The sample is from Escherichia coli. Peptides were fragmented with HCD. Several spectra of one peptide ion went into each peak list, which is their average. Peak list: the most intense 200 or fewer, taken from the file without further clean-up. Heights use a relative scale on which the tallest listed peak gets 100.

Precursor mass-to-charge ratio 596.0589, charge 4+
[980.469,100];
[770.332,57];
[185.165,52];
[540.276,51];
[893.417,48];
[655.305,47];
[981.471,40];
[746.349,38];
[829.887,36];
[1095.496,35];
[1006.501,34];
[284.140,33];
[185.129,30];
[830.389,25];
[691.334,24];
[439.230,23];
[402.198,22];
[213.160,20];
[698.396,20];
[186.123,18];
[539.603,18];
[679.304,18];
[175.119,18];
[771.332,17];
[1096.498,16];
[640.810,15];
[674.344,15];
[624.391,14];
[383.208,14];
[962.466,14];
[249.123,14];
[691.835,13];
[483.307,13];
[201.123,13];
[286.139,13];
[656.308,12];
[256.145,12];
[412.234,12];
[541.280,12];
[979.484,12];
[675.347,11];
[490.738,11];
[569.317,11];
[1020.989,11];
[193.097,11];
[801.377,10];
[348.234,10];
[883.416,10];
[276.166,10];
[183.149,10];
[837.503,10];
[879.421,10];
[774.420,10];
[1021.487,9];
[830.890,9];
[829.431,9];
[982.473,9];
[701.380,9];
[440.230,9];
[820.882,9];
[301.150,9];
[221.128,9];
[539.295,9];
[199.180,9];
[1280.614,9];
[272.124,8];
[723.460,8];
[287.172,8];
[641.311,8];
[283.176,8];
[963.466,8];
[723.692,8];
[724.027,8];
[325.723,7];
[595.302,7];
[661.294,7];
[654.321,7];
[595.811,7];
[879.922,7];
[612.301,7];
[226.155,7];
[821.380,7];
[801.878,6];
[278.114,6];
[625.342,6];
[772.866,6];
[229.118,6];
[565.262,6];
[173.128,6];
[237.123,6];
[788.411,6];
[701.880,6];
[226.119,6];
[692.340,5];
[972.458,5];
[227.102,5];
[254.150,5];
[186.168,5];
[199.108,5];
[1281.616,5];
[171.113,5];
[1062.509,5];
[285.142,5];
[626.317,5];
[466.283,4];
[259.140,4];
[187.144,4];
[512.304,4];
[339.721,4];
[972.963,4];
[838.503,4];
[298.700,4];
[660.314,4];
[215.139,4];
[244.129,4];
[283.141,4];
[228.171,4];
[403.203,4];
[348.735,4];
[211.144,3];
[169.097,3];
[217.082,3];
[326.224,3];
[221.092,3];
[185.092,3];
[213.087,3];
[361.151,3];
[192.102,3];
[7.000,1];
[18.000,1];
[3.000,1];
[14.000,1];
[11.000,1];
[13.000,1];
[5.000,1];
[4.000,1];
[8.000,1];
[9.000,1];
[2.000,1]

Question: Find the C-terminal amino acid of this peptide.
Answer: Arginine (R)

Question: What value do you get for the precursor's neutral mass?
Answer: Mass (neutral) 2380.206 Da, computed as (m/z − 1.00728) × 4.

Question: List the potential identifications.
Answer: LVKPWVGGYTGKDPLDN(+0.98)TYTR
Match confidence: secure, 99%
Close rivals: none in contention

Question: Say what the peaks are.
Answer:
y1	175.119
int DP-CO	185.092
a2	185.165
int GK	186.123
a2+i	186.168
int GY-CO	193.097
int LD-CO	201.123
b4-NH3²⁺	211.144
int DP	213.087
b2	213.160
int N(+0.98)T	217.082
int GY	221.092
int KP	226.155
int VK	228.171
int LD	229.118
int KD	244.129
int PW-CO	256.145
y2-NH3	259.140
y2	276.166
int GGY	278.114
int PW	284.140
int PW+i	285.142
int TGK	287.172
int GKD	301.150
int PWV	383.208
int TGKD	402.198
int TGKD+i	403.203
int KPW	412.234
y3	439.230
int PWVG	440.230
y8²⁺	490.738
y4	540.276
y4+i	541.280
y10²⁺	612.301
b5	624.391
y11²⁺	640.810
y11²⁺+i	641.311
y5	655.305
y5+i	656.308
int PWVGGY	660.314
y12²⁺	691.334
y12²⁺+i	691.835
y12²⁺+2i	692.340
b13²⁺	701.380
b13²⁺+i	701.880
b6	723.460
y19³⁺	723.692
y19³⁺+i	724.027
y6	770.332
y6+i	771.332
y13²⁺	772.866
y14²⁺	801.377
y14²⁺+i	801.878
y15-H2O²⁺	820.882
y15-H2O²⁺+i	821.380
y15²⁺	829.887
y15²⁺+i	830.389
y15²⁺+2i	830.890
b8	837.503
b8+i	838.503
y16²⁺	879.421
y16²⁺+i	879.922
y7	883.416
y8-H2O	962.466
y8-H2O+i	963.466
y17²⁺	972.458
y17²⁺+i	972.963
y8	980.469
y8+i	981.471
y8+2i	982.473
y18²⁺	1020.989
y18²⁺+i	1021.487
y9	1095.496
y9+i	1096.498
y11	1280.614
y11+i	1281.616

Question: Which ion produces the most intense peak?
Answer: The peak at m/z 980.469 is y8: the last 8 residues (PLDNTYTR), charge 1+.

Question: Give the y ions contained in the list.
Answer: y1, y2, y3, y4, y5, y6, y7, y8, y9, y10, y11, y12, y13, y14, y15, y16, y17, y18 and y19.

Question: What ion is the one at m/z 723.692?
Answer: The signal at m/z 723.692 is annotated y19³⁺: the last 19 residues (KPWVGGYTGKDPLDNTYTR), charge 3+.